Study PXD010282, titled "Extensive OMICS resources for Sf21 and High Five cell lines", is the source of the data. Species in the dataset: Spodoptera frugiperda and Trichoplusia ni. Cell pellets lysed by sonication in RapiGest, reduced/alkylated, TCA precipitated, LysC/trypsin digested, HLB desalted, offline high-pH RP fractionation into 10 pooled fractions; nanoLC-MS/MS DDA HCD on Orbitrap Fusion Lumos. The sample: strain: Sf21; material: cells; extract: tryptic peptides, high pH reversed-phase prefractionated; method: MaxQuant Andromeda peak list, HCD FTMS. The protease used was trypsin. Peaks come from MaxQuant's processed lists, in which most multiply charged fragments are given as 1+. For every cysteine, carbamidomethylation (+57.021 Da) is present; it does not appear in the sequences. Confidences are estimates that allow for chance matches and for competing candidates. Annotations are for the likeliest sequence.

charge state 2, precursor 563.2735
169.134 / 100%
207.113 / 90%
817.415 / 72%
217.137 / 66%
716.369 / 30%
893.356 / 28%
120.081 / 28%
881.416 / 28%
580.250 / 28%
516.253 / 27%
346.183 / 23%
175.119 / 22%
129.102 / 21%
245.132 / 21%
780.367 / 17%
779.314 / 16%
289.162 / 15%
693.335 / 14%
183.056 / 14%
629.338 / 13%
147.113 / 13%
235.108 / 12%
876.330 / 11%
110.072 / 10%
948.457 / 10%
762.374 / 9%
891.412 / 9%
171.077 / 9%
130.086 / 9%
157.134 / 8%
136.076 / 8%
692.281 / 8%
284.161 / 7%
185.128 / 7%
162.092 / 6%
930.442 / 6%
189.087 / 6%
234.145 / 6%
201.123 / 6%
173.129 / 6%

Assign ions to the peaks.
{"175.119": "y1", "289.162": "y2", "580.250": "y5", "693.335": "y6", "881.416": "y8", "245.132": "b2", "346.183": "b3", "780.367": "b7", "516.253": "y5-CH4SO", "629.338": "y6-CH4SO", "716.369": "y7-CH4SO", "817.415": "y8-CH4SO", "948.457": "y9-CH4SO", "217.137": "a2"}

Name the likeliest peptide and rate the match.
LMTSLSM[+15.9949]GNR - 0.99

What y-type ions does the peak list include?
y1, y2, y5, y6 and y8.